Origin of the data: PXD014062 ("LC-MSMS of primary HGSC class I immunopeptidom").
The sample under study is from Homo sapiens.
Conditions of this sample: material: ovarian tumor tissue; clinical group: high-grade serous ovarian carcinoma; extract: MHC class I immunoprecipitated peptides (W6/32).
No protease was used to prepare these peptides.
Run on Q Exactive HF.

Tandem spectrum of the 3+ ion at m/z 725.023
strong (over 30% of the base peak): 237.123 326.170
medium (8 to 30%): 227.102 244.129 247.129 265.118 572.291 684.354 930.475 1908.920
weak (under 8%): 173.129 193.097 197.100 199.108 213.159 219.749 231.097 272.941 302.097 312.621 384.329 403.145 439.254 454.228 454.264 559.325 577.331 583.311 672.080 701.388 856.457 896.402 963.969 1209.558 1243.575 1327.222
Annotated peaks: 247.13 y_2; 572.29 y_5; 930.48 y_8; 265.12 b_2; 896.40 b_8; 1243.58 b_11; 963.97 b_17++; 237.12 a_2; 199.11 internal PE-CO; 213.16 internal VI; 227.10 internal PE; 231.10 internal TE; 302.10 internal DDA; 326.17 internal PEV; 403.15 internal DDAT; 439.25 internal PEVI; 454.26 internal KPEV
Best match: TYDDATKTFTVTEKPEVID (confidence 0.90)
Molecular formula: C96H149N21O36; Theoretical neutral mass: 2172.0474 Da; Explained intensity: 73%; Cleavages seen: 5 of 18; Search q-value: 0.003; Protein: Immunoglobulin G-binding protein G (spg, P06654); Protein's organism: Streptococcus sp.; Observed mass: 2172.047 Da